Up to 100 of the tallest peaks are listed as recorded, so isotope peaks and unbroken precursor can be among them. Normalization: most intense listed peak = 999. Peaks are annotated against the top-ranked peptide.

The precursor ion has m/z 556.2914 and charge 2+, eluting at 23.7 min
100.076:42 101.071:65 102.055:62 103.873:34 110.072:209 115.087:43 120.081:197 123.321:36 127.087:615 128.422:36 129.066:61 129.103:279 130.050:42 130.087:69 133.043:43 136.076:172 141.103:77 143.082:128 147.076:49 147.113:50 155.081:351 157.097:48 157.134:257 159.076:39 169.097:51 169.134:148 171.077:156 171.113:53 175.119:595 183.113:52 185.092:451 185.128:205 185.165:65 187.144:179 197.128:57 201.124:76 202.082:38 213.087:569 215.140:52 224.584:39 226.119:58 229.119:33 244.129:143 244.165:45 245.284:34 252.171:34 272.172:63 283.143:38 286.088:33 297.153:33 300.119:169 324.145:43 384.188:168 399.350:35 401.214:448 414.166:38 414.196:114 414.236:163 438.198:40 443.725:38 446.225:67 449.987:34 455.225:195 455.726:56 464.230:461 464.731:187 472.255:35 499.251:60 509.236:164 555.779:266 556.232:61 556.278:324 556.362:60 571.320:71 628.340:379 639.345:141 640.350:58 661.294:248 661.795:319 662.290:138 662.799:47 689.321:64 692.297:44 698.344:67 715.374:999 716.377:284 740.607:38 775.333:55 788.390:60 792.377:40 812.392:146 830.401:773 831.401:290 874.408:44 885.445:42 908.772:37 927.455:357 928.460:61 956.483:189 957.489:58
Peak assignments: y1 175.119, y3 401.214, y5 571.320, y6 628.340, y7 715.374, y8 830.401, y9 927.455, y9++ 464.230, b2 185.128, y3-NH3 384.188, y7-NH3 698.344, y8-H2O 812.392, y9-H2O++ 455.225, a2 157.134, int(SGG) 202.082, int(PDS) 300.119, immonium E 102.055, y9-H2O++ iso1 455.726, y9++ iso1 464.731, y7 iso1 716.377, y8 iso1 831.401, y9 iso1 928.460
Sequences that fit: {"IAPDSGGLPER": "firm"}
Modified residues: none
Elemental formula: C47H78N14O17
Monoisotopic mass: 1110.5669 Da
Precursor mass error: +1.2 ppm
Matched intensity: 43%
Cleavages seen: 7 of 10
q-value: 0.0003
Source protein: Far upstream element-binding protein 1 (FUBP1, Q96AE4)
Location: 136-146
Taxon: Homo sapiens
Measured neutral mass: 1110.568 Da
Cleavage: one end was not made by the enzyme
Residues whose order the peaks leave open: I1-A2, G7-L8, P9-E10

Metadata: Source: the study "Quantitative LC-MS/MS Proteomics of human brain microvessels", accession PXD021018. The material is from Homo sapiens. Sample conditions: material: brain microvessels; extract: tryptic peptides (FASP). Enzymatic digestion was performed using trypsin. The measurements used Q Exactive HF as the mass spectrometer and HCD for fragmentation.